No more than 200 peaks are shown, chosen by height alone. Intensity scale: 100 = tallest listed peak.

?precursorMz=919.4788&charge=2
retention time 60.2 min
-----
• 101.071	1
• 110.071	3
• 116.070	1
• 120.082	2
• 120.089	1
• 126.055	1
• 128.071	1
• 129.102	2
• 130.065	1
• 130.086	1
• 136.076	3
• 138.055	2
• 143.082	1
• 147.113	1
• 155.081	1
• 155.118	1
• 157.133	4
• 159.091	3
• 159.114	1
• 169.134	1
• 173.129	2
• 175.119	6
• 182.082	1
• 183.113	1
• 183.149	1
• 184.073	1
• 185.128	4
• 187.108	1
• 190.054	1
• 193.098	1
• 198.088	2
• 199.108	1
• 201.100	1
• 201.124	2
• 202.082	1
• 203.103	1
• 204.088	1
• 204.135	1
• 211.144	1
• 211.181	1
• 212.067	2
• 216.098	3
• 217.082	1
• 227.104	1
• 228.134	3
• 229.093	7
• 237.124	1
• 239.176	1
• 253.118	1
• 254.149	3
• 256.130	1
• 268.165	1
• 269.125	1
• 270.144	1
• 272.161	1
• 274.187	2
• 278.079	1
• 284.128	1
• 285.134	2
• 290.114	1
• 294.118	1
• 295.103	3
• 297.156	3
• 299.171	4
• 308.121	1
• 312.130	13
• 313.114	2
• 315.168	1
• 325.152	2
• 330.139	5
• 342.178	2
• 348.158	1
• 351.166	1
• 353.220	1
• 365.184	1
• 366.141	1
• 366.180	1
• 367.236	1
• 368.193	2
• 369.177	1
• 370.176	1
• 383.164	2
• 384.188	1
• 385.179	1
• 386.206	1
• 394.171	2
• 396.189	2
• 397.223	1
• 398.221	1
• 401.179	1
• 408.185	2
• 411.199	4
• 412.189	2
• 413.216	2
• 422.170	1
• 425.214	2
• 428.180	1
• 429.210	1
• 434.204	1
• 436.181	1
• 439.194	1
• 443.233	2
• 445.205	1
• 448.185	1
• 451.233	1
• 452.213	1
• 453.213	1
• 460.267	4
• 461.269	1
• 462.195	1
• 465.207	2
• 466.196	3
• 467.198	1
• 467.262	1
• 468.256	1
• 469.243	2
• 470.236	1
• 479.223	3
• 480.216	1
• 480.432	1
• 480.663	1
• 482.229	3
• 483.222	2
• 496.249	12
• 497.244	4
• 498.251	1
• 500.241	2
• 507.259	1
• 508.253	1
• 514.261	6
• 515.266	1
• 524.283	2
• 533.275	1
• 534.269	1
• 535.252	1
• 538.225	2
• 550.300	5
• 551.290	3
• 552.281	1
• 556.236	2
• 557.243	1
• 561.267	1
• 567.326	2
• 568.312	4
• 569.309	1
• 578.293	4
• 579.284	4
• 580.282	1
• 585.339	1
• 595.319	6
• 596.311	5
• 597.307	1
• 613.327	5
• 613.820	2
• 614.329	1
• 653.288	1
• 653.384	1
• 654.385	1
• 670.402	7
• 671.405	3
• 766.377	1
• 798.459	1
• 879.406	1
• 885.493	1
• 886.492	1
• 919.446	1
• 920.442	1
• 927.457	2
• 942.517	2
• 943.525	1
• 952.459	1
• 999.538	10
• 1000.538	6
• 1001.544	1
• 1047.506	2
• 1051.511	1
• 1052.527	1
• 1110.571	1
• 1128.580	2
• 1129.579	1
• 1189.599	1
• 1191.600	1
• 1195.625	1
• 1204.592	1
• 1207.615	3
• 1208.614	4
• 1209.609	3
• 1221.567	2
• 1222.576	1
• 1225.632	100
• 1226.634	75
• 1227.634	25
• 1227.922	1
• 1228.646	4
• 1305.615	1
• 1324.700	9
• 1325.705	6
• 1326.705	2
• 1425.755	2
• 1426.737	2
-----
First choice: ALNNTVPEGGSQPIWVR
Conf.: firm
Mods: none | Formula: C81H128N24O25 | Matched intensity: 67% | Backbone bonds with an ion: 14 of 16 | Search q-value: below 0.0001 | Neutral mass: 1836.943 Da | Order taken from the database: A1-L2, P13-I14
Peak annotations: 101.071 Imm-Q, 157.133 a2, 159.091 Imm-W, 173.129 TV-CO internal, 175.119 y1, 183.113 TV-H2O internal, 183.149 PI-CO internal, 184.073 GGS-H2O internal, 185.128 b2, 198.088 NT-H2O internal, 199.108 PE-CO internal, 201.100 NN-CO internal, 201.124 TV internal, 202.082 GGS internal, 211.144 PI internal, 216.098 NT internal, 227.104 PE internal, 228.134 LN internal, 229.093 NN internal, 274.187 y2, 297.156 NTV-H2O internal, 299.171 b3, 312.130 NNT-H2O internal, 315.168 NTV internal, 330.139 NNT internal, 342.178 LNN internal, 396.189 b4-NH3, 397.223 PIW internal, 413.216 b4, 428.180 PEGGS internal, 429.210 NNTV internal, 460.267 y3, 461.269 y3 isotope, 496.249 b5-H2O, 514.261 b5, 515.266 b5 isotope, 556.236 PEGGSQ internal, 557.243 PEGGSQ internal isotope, 585.339 a6, 595.319 b6-H2O, 613.327 b6, 614.329 b6 isotope, 670.402 y5, 671.405 y5 isotope, 798.459 y6, 885.493 y7, 886.492 y7 isotope, 942.517 y8, 943.525 y8 isotope, 999.538 y9, 1000.538 y9 isotope, 1001.544 y9 2nd isotope, 1110.571 y10-H2O, 1128.580 y10, 1129.579 y10 isotope, 1207.615 y11-H2O, 1208.614 y11-NH3, 1209.609 y11-NH3 isotope, 1225.632 y11, 1226.634 y11 isotope, 1227.634 y11 2nd isotope, 1228.646 y11 3rd isotope, 1324.700 y12, 1325.705 y12 isotope, 1326.705 y12 2nd isotope, 1425.755 y13

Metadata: The sample is from Drosophila melanogaster. Peptides were produced with trypsin as the protease. Fragmentation: HCD; instrument: Q Exactive.